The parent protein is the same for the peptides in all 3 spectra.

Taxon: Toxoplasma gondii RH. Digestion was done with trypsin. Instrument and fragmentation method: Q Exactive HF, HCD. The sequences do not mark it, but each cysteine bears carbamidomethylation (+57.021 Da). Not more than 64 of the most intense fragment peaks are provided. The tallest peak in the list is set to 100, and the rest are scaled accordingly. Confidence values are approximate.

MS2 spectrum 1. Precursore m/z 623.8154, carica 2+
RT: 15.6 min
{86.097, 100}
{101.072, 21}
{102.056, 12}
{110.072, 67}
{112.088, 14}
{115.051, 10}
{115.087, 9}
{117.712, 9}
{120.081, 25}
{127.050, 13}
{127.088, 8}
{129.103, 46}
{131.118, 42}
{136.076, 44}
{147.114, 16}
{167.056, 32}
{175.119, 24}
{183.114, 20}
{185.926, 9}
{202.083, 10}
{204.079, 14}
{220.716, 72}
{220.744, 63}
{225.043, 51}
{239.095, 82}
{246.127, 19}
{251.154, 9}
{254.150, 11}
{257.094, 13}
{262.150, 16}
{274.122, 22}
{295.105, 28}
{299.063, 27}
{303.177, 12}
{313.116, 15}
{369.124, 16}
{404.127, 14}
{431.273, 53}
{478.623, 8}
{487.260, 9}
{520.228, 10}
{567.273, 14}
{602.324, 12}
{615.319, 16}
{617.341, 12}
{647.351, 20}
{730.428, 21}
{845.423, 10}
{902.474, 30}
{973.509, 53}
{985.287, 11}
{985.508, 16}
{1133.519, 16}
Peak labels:
- imm(L/I), 86.097
- imm(Q), 101.072
- imm(R-NH3), 112.088
- y1-H2O, 129.103
- y1, 147.114
- a2, 246.127
- b2, 274.122
- int(CAGD), 404.127
- y3, 431.273
- y9++, 487.260
- y10++, 567.273
- y5, 617.341
- y6, 730.428
- y8, 902.474
- y9, 973.509
Likeliest peptide: ICAGDLADQRK
Confidence: 0.99

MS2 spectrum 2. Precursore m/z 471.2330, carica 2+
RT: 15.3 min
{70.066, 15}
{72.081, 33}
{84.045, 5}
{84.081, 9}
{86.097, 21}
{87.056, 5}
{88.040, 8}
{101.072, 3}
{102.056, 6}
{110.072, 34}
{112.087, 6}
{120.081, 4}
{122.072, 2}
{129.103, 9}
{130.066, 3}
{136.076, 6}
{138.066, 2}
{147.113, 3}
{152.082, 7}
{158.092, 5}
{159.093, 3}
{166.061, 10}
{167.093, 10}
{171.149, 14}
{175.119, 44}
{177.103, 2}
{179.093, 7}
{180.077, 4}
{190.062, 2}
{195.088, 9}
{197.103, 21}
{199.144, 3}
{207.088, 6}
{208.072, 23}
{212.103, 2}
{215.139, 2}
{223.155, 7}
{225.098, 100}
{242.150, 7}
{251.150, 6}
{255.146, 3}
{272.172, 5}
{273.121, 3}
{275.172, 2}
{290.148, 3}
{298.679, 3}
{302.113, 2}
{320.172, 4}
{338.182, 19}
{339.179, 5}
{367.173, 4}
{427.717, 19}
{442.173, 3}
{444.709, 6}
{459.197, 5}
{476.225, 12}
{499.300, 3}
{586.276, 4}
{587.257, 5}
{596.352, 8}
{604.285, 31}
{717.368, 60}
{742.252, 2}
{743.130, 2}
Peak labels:
- imm(Q-NH3), 84.045
- imm(L/I), 86.097
- imm(D), 88.040
- imm(Q), 101.072
- imm(H), 110.072
- imm(R-NH3), 112.087
- y1-NH3, 158.092
- imm(W), 159.093
- y1, 175.119
- a2, 197.103
- b2-H2O, 207.088
- int(HL-CO), 223.155
- b2, 225.098
- int(LQ), 242.150
- int(HL), 251.150
- y2-NH3, 273.121
- y2, 290.148
- int(WD), 302.113
- b3-H2O, 320.172
- b3, 338.182
- y6++, 427.717
- y3-NH3, 459.197
- y3, 476.225
- y4-H2O, 586.276
- y4-NH3, 587.257
- y4, 604.285
- y5, 717.368
Likeliest peptide: SHLQWDR
Confidence: 0.99

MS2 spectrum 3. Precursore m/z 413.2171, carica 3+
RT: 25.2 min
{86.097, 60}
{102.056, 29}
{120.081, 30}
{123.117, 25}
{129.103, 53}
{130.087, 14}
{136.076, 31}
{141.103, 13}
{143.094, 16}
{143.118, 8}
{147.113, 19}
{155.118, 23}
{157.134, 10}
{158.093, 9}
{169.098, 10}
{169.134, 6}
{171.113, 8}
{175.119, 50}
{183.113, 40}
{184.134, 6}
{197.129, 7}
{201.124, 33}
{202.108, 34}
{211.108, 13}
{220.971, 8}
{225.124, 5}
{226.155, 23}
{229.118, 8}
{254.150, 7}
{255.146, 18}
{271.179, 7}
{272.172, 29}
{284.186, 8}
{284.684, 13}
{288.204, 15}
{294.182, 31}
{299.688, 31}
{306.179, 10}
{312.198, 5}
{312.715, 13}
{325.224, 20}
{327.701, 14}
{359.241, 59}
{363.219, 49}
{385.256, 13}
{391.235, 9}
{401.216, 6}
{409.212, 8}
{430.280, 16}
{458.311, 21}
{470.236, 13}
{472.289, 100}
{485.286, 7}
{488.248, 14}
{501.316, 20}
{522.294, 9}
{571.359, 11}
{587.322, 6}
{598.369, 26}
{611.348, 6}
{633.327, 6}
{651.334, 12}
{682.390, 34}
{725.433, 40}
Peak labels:
- imm(L/I), 86.097
- imm(E), 102.056
- imm(F), 120.081
- y1-H2O, 129.103
- y1-NH3, 130.087
- y1, 147.113
- b2-NH3, 169.098
- y2, 294.182
- b5, 401.216
- y3, 409.212
- b6-H2O, 470.236
- b6, 488.248
- y4, 522.294
- b7, 587.322
- y5-H2O, 633.327
- y5, 651.334
Likeliest peptide: KGGSASVELDFK
Confidence: 0.90

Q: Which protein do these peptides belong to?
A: Uncharacterized protein (BN1205_033810, A0A125YIU6).

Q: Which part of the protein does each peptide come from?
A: ICAGDLADQRK (146-156), KGGSASVELDFK (176-187), SHLQWDR (211-217).

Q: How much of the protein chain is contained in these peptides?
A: Covered residues: 30/388 (8%).